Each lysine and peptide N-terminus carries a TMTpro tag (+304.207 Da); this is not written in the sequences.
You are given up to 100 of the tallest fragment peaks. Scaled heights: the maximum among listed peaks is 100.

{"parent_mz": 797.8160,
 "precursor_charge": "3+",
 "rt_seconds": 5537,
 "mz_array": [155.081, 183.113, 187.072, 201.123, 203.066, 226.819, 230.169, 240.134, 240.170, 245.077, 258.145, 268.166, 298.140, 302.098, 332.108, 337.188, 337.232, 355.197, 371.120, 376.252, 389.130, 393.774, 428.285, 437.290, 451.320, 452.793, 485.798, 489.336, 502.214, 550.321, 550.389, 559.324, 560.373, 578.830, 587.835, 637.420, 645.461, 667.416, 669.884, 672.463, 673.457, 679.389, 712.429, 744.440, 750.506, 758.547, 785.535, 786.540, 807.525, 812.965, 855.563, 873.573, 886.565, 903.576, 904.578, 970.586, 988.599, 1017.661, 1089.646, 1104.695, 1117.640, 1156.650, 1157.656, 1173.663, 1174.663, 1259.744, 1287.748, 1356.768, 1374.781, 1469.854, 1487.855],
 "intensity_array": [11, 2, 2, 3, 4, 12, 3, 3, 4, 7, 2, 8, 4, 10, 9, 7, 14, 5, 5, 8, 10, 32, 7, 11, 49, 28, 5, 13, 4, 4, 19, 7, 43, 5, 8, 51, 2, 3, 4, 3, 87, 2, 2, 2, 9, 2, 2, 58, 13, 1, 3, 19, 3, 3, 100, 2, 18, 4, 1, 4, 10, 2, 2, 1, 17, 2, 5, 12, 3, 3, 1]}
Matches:
  ALALLSDEGLSLPGISVK, probability 99%
Modified residues: only the fixed ones
Chemical formula: C96[13C]14H189N21[15N]4O32
Theoretical neutral mass: 2390.4282 Da
Intensity explained: 81%
Bond coverage: 17 of 17
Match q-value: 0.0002
Neutral mass: 2390.426 Da
Order not shown by the fragments: none
Peak assignments:
- 451.320: y1
- 550.389: y2
- 637.420: y3
- 750.506: y4
- 807.525: y5
- 904.578: y6
- 452.793: y6^2+
- 1017.661: y7
- 1104.695: y8
- 376.252: b1
- 489.336: b2
- 560.373: b3
- 673.457: b4
- 786.540: b5
- 873.573: b6
- 988.599: b7
- 1117.640: b8
- 1174.663: b9
- 1287.748: b10
- 1374.781: b11
- 1487.855: b12
- 886.565: y6-H2O
- 855.563: b6-H2O
- 970.586: b7-H2O
- 1156.650: b9-H2O
- 1356.768: b11-H2O
- 1469.854: b12-H2O
- 645.461: a4
- 758.547: a5
- 1089.646: a8
- 155.081: int PG
- 183.113: int LS-H2O
- 187.072: int EG
- 201.123: int LS
- 203.066: int SD
- 240.134: int GLS-H2O
- 245.077: int DE
- 258.145: int GLS
- 268.166: int LPG
- 302.098: int DEG
- 332.108: int SDE
- 355.197: int SLPG
- 389.130: int SDEG
- 1157.656: b9-H2O isotope

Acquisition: Peptides were produced with trypsin as the protease. Instrument of acquisition: Orbitrap Fusion Lumos.